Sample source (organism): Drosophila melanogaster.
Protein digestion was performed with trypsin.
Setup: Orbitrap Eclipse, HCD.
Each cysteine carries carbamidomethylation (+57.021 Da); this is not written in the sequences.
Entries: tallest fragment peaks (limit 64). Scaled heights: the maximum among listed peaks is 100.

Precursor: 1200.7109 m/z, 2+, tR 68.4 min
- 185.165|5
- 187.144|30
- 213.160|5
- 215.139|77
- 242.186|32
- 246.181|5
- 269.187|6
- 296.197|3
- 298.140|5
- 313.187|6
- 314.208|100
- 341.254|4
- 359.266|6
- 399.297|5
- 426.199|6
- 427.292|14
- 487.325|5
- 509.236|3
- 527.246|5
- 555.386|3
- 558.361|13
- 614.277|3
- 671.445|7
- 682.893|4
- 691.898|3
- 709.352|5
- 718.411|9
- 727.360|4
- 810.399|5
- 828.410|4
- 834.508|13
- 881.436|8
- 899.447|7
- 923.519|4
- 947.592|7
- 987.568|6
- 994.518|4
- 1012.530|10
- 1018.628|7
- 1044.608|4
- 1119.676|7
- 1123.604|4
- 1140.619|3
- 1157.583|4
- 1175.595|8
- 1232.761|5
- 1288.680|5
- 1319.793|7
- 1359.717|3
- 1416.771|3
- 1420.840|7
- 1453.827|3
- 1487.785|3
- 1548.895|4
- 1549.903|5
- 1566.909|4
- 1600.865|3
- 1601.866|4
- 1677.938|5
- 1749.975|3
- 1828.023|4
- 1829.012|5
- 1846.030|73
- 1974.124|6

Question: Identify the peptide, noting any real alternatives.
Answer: TIVLKPAEQTSLTALYIAQLVK
Assignment confidence: confident

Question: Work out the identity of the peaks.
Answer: IV-CO internal 185.165, a(2) 187.144, IV internal 213.160, b(2) 215.139, LK internal 242.186, y(2) 246.181, b(3)-H2O 296.197, PAE internal 298.140, IAQ internal 313.187, b(3) 314.208, y(3)-H2O 341.254, y(3) 359.266, a(4) 399.297, PAEQ internal 426.199, b(4) 427.292, y(4) 487.325, PAEQT internal 527.246, b(5) 555.386, y(5) 558.361, PAEQTS internal 614.277, y(6) 671.445, b(13)-H2O 2+ 682.893, b(13) 2+ 691.898, b(14)-H2O 2+ 718.411, y(7) 834.508, y(17) 2+ 923.519, y(8) 947.592, y(18) 2+ 987.568, y(9) 1018.628, y(10) 1119.676, y(11) 1232.761, y(12) 1319.793, y(13) 1420.840, b(14) 1453.827, y(14) 1548.895, y(14) M+1 1549.903, b(15) 1566.909, y(15) 1677.938, y(17)-H2O 1828.023, y(17)-NH3 1829.012, y(17) 1846.030, y(18) 1974.124

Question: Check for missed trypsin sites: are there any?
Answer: It has none.

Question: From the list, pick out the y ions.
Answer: y2, y3, y4, y5, y6, y7, y8, y9, y10, y11, y12, y13, y14, y15, y17 and y18.